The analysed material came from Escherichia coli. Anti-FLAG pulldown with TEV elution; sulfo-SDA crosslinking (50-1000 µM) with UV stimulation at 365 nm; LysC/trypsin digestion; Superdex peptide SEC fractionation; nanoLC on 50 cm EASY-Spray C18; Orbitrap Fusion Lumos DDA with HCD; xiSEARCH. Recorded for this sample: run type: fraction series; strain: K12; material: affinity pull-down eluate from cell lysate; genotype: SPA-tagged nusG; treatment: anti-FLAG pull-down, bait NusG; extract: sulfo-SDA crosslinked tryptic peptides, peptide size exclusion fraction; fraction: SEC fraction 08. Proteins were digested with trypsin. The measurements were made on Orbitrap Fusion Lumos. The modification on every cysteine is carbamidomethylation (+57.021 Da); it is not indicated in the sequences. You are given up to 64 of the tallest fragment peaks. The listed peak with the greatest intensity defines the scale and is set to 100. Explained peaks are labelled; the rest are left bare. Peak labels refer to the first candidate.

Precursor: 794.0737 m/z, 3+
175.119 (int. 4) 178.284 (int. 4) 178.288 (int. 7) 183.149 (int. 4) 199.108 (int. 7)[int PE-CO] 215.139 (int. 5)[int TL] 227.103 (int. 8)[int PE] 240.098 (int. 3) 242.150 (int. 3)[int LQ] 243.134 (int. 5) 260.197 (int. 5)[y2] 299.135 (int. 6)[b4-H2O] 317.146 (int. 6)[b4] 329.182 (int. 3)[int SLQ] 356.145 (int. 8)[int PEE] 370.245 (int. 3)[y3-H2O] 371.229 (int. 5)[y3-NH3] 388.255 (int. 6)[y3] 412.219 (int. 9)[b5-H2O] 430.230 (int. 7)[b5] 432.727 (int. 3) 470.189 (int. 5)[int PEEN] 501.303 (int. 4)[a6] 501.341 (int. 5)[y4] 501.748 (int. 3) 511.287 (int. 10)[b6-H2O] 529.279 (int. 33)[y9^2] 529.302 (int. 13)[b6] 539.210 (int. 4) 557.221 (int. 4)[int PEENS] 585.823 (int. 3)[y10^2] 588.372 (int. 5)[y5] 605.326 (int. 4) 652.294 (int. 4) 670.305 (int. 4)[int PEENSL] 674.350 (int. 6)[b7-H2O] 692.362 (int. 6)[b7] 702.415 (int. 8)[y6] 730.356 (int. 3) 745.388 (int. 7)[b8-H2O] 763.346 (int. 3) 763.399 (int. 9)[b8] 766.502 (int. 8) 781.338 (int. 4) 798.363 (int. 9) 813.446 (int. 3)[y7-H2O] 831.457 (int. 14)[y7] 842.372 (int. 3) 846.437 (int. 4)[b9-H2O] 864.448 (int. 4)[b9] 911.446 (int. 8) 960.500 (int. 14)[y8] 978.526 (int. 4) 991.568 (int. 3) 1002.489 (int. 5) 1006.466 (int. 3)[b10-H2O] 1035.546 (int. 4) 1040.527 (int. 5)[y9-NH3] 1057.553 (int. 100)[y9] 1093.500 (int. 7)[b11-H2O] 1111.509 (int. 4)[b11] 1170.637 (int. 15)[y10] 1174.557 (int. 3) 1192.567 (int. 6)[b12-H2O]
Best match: TGGTLVYATCSVLPEENSLQIK
P(correct): 0.99
Modified residues: only the fixed ones
Formula: C103H170N26O36S
Calculated monoisotopic mass: 2379.1992 Da
Precursor mass error: +0.0 ppm
Matched intensity: 79%